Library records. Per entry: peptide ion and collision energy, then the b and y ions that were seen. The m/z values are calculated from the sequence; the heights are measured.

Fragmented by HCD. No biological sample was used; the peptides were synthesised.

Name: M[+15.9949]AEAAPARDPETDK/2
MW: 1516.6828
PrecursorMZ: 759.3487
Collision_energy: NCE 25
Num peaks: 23
147.113 8 y(1)
219.080 11 b(2)
262.140 6 y(2)
348.122 9 b(3)
363.187 15 y(3)
419.159 8 b(4)
490.197 14 b(5)
514.754 2 y(9)²⁺
550.273 2 y(10)²⁺
585.791 10 y(11)²⁺
589.283 100 y(5)
650.312 7 y(12)²⁺
685.831 2 y(13)²⁺
814.388 3 b(8)
860.411 2 y(7)
929.415 87 b(9)
1028.501 31 y(9)
1099.538 6 y(10)
1155.510 7 b(11)
1170.575 9 y(11)
1256.558 3 b(12)
1299.618 6 y(12)
1371.584 7 b(13)

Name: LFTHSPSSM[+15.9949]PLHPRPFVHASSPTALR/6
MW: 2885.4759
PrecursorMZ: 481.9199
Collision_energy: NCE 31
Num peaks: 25
175.119 36 y(1)
180.124 2 y(3)²⁺
250.137 4 b(4)²⁺
261.160 15 b(2)
279.174 84 y(5)²⁺
288.203 23 y(2)
293.653 5 b(5)²⁺
322.690 6 y(6)²⁺
359.240 90 y(3)
460.288 100 y(4)
499.266 9 b(4)
512.620 4 y(14)³⁺
557.341 96 y(5)
586.298 10 b(5)
628.352 34 y(17)³⁺
644.373 21 y(6)
650.001 6 b(17)³⁺
677.363 4 y(18)³⁺
695.688 6 b(18)³⁺
719.367 5 b(19)³⁺
731.405 22 y(7)
768.426 17 y(14)²⁺
802.442 10 y(8)
836.955 8 y(15)²⁺
942.024 4 y(17)²⁺

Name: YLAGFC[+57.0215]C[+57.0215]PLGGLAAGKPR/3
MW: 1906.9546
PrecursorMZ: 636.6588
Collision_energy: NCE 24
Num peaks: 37
175.119 1 y(1)
229.148 1 y(4)²⁺
264.666 1 y(5)²⁺
272.172 3 y(2)
277.155 33 b(2)
300.185 2 y(6)²⁺
348.192 8 b(3)
356.727 1 y(7)²⁺
385.238 1 y(8)²⁺
400.267 1 y(3)
405.213 2 b(4)
413.748 2 y(9)²⁺
457.288 4 y(4)
470.290 1 y(10)²⁺
518.817 7 y(11)²⁺
528.325 5 y(5)
552.282 2 b(5)
598.832 11 y(12)²⁺
599.362 3 y(6)
678.847 24 y(13)²⁺
712.312 1 b(6)
712.446 1 y(7)
752.382 10 y(14)²⁺
769.468 2 y(8)
780.892 40 y(15)²⁺
816.411 100 y(16)²⁺
826.489 6 y(9)
872.343 2 b(7)
872.953 5 y(17)²⁺
939.573 1 y(10)
969.396 1 b(8)
1036.626 5 y(11)
1082.480 1 b(9)
1139.501 1 b(10)
1196.523 2 b(11)
1196.657 1 y(12)
1309.607 1 b(12)

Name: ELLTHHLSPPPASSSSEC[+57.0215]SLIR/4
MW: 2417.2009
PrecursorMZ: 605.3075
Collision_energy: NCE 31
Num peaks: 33
175.119 37 y(1)
243.134 15 b(2)
288.203 24 y(2)
324.679 8 y(5)²⁺
389.200 4 y(6)²⁺
401.287 15 y(3)
408.224 6 b(11)³⁺
431.903 3 b(12)³⁺
432.716 3 y(7)²⁺
466.253 15 b(8)²⁺
476.232 4 y(8)²⁺
488.319 46 y(4)
514.780 35 b(9)²⁺
563.306 40 b(10)²⁺
611.833 6 b(11)²⁺
647.351 33 b(12)²⁺
648.350 100 y(5)
690.867 13 b(13)²⁺
695.835 4 y(13)²⁺
731.383 6 b(6)
734.383 5 b(14)²⁺
744.362 3 y(14)²⁺
777.392 52 y(6)
777.899 4 b(15)²⁺
787.878 3 y(15)²⁺
821.415 3 b(16)²⁺
844.468 10 b(7)
864.424 50 y(7)
931.500 45 b(8)
951.456 22 y(8)
1038.488 10 y(9)
1125.521 5 y(10)
1293.695 2 b(12)

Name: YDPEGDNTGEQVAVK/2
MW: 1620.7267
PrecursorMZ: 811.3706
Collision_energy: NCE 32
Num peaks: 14
147.113 12 y(1)
246.181 8 y(2)
279.098 7 b(2)
317.218 11 y(3)
416.287 4 y(4)
672.326 100 y(13)²⁺
729.839 3 y(14)²⁺
730.409 9 y(7)
831.457 5 y(8)
945.500 8 y(9)
1060.527 4 y(10)
1117.548 24 y(11)
1246.591 10 y(12)
1343.644 8 y(13)

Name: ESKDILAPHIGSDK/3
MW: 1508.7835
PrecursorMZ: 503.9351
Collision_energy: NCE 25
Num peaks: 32
147.113 17 y(1)
217.082 3 b(2)
262.140 2 y(2)
328.672 11 y(6)²⁺
343.690 1 b(6)²⁺
345.177 2 b(3)
349.172 2 y(3)
377.198 100 y(7)²⁺
379.208 2 b(7)²⁺
406.193 24 y(4)
412.717 24 y(8)²⁺
427.735 1 b(8)²⁺
460.204 5 b(4)
469.259 14 y(9)²⁺
496.264 14 b(9)²⁺
519.277 34 y(5)
525.801 13 y(10)²⁺
552.806 3 b(10)²⁺
573.288 8 b(5)
583.314 23 y(11)²⁺
647.362 15 y(12)²⁺
656.336 20 y(6)
682.346 21 b(13)²⁺
686.372 8 b(6)
690.878 3 y(13)²⁺
753.389 45 y(7)
757.409 12 b(7)
824.426 12 y(8)
854.462 1 b(8)
937.510 6 y(9)
991.521 1 b(9)
1165.621 1 y(11)

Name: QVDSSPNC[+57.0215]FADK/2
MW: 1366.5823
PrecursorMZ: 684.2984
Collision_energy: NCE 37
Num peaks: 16
147.113 28 y(1)
228.134 16 b(2)
262.140 41 y(2)
333.177 35 y(3)
343.161 5 b(3)
426.189 23 y(7)²⁺
430.193 2 b(4)
469.705 3 y(8)²⁺
480.245 38 y(4)
640.276 43 y(5)
754.319 28 y(6)
851.372 100 y(7)
938.404 24 y(8)
1025.436 18 y(9)
1140.463 34 y(10)
1239.531 3 y(11)